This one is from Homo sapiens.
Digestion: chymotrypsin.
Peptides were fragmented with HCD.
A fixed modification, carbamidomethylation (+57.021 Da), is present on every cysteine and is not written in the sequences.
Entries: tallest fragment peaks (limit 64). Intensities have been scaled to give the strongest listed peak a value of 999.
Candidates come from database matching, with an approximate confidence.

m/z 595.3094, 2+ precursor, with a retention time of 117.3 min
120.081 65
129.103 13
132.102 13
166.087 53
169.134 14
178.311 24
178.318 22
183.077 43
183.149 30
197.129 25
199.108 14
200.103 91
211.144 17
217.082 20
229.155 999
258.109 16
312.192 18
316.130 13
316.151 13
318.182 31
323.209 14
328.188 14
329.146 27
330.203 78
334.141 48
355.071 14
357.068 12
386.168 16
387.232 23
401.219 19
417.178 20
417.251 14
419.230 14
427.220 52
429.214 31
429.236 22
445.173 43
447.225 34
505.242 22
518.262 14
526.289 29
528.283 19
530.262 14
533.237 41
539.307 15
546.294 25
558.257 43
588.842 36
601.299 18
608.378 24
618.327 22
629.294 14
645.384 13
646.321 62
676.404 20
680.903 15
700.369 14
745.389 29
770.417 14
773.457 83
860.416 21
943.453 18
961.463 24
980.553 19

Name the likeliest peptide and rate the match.
#1 AQEGFLVDTPL 99%

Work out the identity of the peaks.
132.102: y1 | 229.155: y2 | 330.203: y3 | 200.103: b2 | 329.146: b3 | 386.168: b4 | 533.237: b5 | 646.321: b6 | 745.389: b7 | 860.416: b8 | 961.463: b9 | 211.144: y2-H2O | 312.192: y3-H2O | 427.220: y4-H2O | 526.289: y5-H2O | 183.077: b2-NH3 | 629.294: b6-NH3 | 943.453: b9-H2O | 505.242: a5 | 618.327: a6 | 199.108: int(TP) | 217.082: int(DT) | 258.109: int(QE) | 316.130: int(EGF-H2O) | 316.151: int(VDT) | 318.182: int(GFL) | 328.188: int(LVD) | 334.141: int(EGF) | 417.251: int(GFLV) | 429.236: int(LVDT) | 447.225: int(EGFL) | 120.081: imm. F

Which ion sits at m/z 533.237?
The ion observed at m/z 533.237 is b5. It represents the first 5 residues (AQEGF), charge 1+.

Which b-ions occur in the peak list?
b2, b3, b4, b5, b6, b7, b8 and b9.